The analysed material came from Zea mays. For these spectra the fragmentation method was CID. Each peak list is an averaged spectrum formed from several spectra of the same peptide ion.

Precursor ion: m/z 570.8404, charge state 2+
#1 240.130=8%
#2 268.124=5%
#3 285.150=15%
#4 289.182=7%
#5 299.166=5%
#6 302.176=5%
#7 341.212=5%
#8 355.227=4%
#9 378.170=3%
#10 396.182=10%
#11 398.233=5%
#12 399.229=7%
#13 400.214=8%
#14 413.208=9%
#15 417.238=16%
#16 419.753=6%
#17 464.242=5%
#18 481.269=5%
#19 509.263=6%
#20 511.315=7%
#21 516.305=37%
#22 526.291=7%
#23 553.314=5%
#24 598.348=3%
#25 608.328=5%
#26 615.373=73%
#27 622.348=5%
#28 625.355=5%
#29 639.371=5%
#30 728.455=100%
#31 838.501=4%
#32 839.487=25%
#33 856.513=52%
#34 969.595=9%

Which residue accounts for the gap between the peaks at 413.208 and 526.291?
Difference 113.083, in line with leucine or isoleucine (L/I) (residue mass 113.084).

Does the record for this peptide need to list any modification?
No, none.

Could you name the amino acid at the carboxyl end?
Lysine, written K.

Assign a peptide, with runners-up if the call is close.
#1 GNLQIVVQAAK (99%)

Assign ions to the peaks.
728.46 [y7] | 615.37 [y6] | 856.51 [y8] | 516.31 [y5] | 839.49 [y8-NH3] | 417.24 [y4] | 285.15 [b3] | 396.18 [b4-NH3] | 969.60 [y9] | 413.21 [b4] | 400.21 [y4-NH3] | 289.18 [y3] | 526.29 [b5] | 399.23 [y4-H2O] | 509.26 [b5-NH3] | 299.17 [int VQA] | 398.23 [int VVQA] | 341.21 [int QIV] | 625.36 [b6] | 268.12 [b3-NH3] | 608.33 [b6-NH3] | 355.23 [int LQI] | 598.35 [y6-NH3]

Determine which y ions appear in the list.
y3, y4, y5, y6, y7, y8 and y9.

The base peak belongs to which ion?
The ion observed at m/z 728.455 is y7. It represents the last 7 residues (IVVQAAK), charge 1+.